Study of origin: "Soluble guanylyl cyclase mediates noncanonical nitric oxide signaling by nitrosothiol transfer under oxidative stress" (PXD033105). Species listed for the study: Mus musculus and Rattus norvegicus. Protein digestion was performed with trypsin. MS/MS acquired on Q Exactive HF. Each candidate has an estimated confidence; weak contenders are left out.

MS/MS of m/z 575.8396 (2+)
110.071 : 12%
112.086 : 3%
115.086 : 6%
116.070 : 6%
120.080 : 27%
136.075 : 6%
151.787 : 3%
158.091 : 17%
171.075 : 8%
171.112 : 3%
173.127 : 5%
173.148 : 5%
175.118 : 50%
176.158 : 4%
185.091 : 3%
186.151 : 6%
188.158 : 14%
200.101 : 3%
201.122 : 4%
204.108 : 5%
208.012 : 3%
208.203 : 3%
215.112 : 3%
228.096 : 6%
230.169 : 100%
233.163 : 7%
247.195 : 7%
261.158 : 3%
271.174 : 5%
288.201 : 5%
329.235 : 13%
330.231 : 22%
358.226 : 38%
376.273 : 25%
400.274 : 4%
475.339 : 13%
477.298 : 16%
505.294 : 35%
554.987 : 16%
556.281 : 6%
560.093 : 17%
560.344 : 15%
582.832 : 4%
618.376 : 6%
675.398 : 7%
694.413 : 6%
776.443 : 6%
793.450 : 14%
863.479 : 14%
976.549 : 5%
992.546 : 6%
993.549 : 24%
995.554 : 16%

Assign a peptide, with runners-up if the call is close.
[TMT6plex]-QFLGTSLR
Probability correct: 99%
Alternatives: none close

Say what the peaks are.
175.118 is y1, 288.201 is y2, 793.450 is y7, 358.226 is b1, 505.294 is b2, 618.376 is b3, 675.398 is b4, 776.443 is b5, 863.479 is b6, 976.549 is b7, 158.091 is y1-17, 271.174 is y2-17, 330.231 is a1, 477.298 is a2, 171.112 is internal-LG, 173.127 is internal-SL-28, 201.122 is internal-SL, 233.163 is internal-FL-28, 261.158 is internal-FL, 112.086 is imm(R-17), 120.080 is imm(F), 230.169 is whole tag

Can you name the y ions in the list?
y1, y2 and y7.

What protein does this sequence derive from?
N-acetylgalactosamine-6-sulfatase (Galns, Q571E4, Mus musculus), residues 242 to 249 (shared; other genes: 1).